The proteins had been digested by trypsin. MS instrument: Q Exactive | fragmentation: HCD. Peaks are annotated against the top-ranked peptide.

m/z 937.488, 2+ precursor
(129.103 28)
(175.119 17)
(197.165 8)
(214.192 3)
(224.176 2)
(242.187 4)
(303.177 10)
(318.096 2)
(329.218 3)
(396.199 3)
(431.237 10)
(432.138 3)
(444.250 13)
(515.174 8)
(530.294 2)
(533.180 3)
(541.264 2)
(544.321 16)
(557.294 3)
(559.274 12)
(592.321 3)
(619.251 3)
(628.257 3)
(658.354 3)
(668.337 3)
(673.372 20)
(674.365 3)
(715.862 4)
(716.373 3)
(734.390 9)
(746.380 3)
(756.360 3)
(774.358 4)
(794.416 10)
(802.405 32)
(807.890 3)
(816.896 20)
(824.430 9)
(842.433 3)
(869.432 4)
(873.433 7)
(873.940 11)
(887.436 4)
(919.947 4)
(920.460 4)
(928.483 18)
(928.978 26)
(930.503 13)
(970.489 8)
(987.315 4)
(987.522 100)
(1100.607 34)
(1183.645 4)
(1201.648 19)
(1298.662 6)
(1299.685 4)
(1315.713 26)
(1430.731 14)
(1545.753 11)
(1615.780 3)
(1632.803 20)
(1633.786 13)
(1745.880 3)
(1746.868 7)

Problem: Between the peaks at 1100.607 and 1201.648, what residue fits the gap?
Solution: A gap of 101.041 fits threonine (T), residue mass 101.048.

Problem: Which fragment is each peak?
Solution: 175.12 = y1 +R, 303.18 = y2 +Q, 431.24 = y3 +Q, 544.32 = y4 +I, 673.37 = y5 +E, 802.41 = y6 +E, 930.50 = y7 +K, 987.52 = y8 +G, 1100.61 = y9 +I, 1201.65 = y10 +T, 1315.71 = y11 +N, 658.35 = y11++, 1430.73 = y12 +D, 715.86 = y12++, 1545.75 = y13 +D, 1632.80 = y14 +S, 816.90 = y14++, 1745.88 = y15 +L, 873.43 = y15++, 242.19 = b2 +KL, 329.22 = b3 +S, 444.25 = b4 +D, 559.27 = b5 +D, 774.36 = b7 +NT, 887.44 = b8 +I, 970.49 = y8-NH3, 1183.65 = y10-H2O, 592.32 = y10-H2O++, 1298.66 = y11-NH3, 1615.78 = y14-NH3, 807.89 = y14-H2O++, 224.18 = b2-H2O, 541.26 = b5-H2O, 756.36 = b7-H2O, 869.43 = b8-H2O, 214.19 = a2, 928.48 = p-H2O++, 928.98 = p-NH3++, 318.10 = int. SDD, 432.14 = int. SDDN, 873.94 = y15++ iso1

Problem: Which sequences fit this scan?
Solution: KLSDDNTIGKEEIQQR 99%

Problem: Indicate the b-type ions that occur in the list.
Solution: b2, b3, b4, b5, b7 and b8.

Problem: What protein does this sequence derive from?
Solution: Spectrin alpha chain, non-erythrocytic 1 (SPTAN1, Q13813), residues 1829 to 1844.

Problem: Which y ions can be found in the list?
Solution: y1, y2, y3, y4, y5, y6, y7, y8, y9, y10, y11, y12, y13, y14 and y15.